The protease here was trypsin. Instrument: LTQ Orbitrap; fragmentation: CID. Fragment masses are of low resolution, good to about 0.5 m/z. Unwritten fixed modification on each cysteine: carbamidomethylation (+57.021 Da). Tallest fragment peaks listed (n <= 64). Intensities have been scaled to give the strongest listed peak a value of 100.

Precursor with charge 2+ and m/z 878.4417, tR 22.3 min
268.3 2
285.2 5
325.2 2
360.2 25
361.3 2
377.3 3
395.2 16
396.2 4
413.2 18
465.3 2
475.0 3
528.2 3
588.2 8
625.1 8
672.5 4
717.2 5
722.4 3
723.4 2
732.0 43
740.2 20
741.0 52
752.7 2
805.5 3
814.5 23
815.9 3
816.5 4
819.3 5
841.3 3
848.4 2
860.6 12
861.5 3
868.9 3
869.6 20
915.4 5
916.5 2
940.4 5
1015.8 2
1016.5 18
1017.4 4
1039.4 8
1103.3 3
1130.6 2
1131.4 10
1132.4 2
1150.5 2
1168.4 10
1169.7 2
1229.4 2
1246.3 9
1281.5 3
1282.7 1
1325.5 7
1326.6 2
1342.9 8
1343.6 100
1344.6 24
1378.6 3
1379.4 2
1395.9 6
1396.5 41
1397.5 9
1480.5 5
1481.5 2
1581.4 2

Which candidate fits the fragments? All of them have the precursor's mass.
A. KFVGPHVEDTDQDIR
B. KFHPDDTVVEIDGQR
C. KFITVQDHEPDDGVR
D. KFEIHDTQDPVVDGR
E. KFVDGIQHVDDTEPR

B; KFHPDDTVVEIDGQR.

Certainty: secure, 99%
Peak identities: y2-18 at 285.2; y3 at 360.2; y3 isotope at 361.3; b3-18 at 395.2; b3 at 413.2; y4 at 475.0; y5 at 588.2; b5 at 625.1; y6 at 717.2; y13-18(2+) at 732.0; b6 at 740.2; y13(2+) at 741.0; y14(2+) at 814.5; b7 at 841.3; prec-18(2+) at 869.6; y8 at 915.4; y8 isotope at 916.5; b8 at 940.4; y9 at 1016.5; y9 isotope at 1017.4; b9 at 1039.4; y10 at 1131.4; y10 isotope at 1132.4; b10-18 at 1150.5; b10 at 1168.4; y11-17 at 1229.4; y11 at 1246.3; b11 at 1281.5; y12-18 at 1325.5; y12 at 1343.6; y12 isotope at 1344.6; b12-18 at 1378.6; b12 at 1396.5; b12 isotope at 1397.5; y13 at 1480.5; y13 isotope at 1481.5